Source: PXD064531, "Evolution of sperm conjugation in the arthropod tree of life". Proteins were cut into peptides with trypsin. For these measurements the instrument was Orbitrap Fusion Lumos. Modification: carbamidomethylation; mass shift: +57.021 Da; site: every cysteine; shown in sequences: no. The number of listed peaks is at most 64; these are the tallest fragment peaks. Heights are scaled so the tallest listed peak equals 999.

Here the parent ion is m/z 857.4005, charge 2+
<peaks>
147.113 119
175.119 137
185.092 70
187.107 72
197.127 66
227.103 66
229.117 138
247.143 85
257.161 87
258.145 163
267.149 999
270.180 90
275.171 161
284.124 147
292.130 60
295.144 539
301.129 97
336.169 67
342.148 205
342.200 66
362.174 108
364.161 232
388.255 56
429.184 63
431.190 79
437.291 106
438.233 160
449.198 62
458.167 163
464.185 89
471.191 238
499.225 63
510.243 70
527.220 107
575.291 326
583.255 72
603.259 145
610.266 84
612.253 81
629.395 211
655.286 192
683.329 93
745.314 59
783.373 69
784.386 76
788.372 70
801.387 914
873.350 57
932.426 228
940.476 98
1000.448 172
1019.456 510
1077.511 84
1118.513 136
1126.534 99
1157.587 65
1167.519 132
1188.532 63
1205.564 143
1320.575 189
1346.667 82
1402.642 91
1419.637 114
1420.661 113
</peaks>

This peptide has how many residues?
The peptide has 14 residues.

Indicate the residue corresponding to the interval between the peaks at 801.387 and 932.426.
The step is 131.039; methionine (M) has residue mass 131.040 and matches it.

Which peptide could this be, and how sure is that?
FFVDSVSMPEHYQK
Posterior probability: 0.99
Competing matches: none in contention

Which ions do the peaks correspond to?
147.113 [y1], 275.171 [y2], 438.233 [y3], 575.291 [y4], 801.387 [y6], 932.426 [y7], 1019.456 [y8], 1118.513 [y9], 1205.564 [y10], 1320.575 [y11], 1419.637 [y12], 295.144 [b2], 257.161 [y2-H2O], 258.145 [y2-NH3], 783.373 [y6-H2O], 1188.532 [y10-NH3], 1402.642 [y12-NH3], 267.149 [a2], 187.107 [SV internal], 227.103 [PE internal], 247.143 [FV internal], 292.130 [YQ internal], 301.129 [HY internal], 364.161 [PEH internal], 429.184 [HYQ internal], 449.198 [FVDS internal], 527.220 [PEHY internal], 655.286 [PEHYQ internal]

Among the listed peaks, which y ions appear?
y1, y2, y3, y4, y6, y7, y8, y9, y10, y11 and y12.